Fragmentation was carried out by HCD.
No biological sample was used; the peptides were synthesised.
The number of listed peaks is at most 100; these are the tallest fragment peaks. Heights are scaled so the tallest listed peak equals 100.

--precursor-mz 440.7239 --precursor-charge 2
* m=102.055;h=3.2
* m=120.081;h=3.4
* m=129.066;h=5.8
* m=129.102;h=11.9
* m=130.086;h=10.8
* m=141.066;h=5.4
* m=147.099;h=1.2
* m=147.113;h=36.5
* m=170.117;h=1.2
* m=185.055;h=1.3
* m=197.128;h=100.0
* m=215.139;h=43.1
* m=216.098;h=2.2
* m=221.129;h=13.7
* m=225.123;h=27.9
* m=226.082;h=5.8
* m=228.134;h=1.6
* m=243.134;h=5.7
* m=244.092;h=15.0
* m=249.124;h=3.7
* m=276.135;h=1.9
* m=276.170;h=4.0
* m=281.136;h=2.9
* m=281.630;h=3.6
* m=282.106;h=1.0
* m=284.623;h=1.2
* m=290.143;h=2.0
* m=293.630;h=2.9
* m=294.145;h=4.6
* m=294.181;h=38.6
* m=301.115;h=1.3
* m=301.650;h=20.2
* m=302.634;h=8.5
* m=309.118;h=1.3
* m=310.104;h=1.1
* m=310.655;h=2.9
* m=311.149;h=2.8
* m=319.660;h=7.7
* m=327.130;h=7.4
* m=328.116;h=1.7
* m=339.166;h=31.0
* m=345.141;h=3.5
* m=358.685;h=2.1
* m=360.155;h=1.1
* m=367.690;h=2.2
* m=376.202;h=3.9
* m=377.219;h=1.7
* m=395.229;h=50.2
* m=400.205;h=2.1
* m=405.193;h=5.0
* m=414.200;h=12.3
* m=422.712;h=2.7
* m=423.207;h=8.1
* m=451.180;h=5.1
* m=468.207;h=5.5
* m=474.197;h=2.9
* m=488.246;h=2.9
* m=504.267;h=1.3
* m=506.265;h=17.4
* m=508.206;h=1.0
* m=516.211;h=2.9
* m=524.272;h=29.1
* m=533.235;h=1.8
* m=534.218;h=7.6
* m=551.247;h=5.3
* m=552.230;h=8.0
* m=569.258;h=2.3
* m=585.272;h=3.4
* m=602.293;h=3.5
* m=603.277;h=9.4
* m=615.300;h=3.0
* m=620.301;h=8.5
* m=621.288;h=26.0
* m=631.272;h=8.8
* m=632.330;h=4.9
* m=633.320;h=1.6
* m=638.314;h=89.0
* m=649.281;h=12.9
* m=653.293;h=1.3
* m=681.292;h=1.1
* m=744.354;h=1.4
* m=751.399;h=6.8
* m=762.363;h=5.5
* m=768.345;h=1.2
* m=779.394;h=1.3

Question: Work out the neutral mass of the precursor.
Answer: Using (m/z − 1.00728) × 2, the mass is 879.433 Da.

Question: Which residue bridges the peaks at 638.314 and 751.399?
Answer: The residue mass of leucine or isoleucine (L/I) is 113.084, which matches the gap of 113.085.

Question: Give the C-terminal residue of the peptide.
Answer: K, lysine.

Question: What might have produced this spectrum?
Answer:
1. ELNETFK | 99%

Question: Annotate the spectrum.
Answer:
y1 147.113
y2 294.181
y3 395.229
y4 524.272
y5 638.314
y5 2+ 319.660
y6 751.399
y6 2+ 376.202
b2 243.134
y1-H2O 129.102
y1-NH3 130.086
y2-H2O 276.170
y3-H2O 377.219
y4-H2O 506.265
y5-H2O 620.301
y5-NH3 621.288
y5-H2O 2+ 310.655
y5-NH3 2+ 311.149
y6-NH3 2+ 367.690
b2-H2O 225.123
b3-H2O 339.166
b4-H2O 468.207
b5-H2O 569.258
a1 102.055
a2 215.139
int. NE-CO 216.098
int. TF-CO 221.129
int. NE-H2O 226.082
int. LN 228.134
int. NE 244.092
int. TF 249.124
int. NET-H2O 327.130
int. NET 345.141
immonium F 120.081

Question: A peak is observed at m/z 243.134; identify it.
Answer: You are looking at b2 at m/z 243.134, which corresponds to the first 2 residues (EL), charge 1+.

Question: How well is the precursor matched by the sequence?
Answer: Error in ppm: -0.6 (calculated m/z 440.7242).